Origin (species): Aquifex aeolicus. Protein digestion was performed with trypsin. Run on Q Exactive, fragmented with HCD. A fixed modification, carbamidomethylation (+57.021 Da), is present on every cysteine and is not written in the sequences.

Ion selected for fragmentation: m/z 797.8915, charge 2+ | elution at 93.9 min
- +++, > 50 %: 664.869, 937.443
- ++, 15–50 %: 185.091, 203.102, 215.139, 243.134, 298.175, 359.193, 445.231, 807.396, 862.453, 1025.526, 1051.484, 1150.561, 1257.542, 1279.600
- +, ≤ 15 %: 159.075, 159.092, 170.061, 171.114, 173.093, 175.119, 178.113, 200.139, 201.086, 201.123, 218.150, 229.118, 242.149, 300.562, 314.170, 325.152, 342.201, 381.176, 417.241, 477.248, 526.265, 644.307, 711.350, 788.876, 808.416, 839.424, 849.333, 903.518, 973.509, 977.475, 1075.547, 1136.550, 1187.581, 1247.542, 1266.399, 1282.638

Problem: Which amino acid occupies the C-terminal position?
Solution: K, that is, lysine.

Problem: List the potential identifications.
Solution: TTIEVNPEYAQMAK
Match probability: 99%

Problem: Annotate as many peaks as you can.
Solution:
218.150	y2
477.248	y4
711.350	y6
937.443	y8
1051.484	y9
1150.561	y10
1279.600	y11
203.102	b2
445.231	b4
200.139	y2-H2O
201.123	y2-NH3
185.091	b2-H2O
298.175	b3-H2O
215.139	TI internal
229.118	EV internal
243.134	IE internal
342.201	IEV internal

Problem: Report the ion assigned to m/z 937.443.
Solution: That's y8 at m/z 937.443, in other words the last 8 residues (PEYAQMAK), charge 1+.

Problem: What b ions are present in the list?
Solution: b2 and b4.

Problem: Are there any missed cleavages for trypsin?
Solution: No missed sites.

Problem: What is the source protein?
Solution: O-methyltransferase (omt, O67476), residues 87 to 100.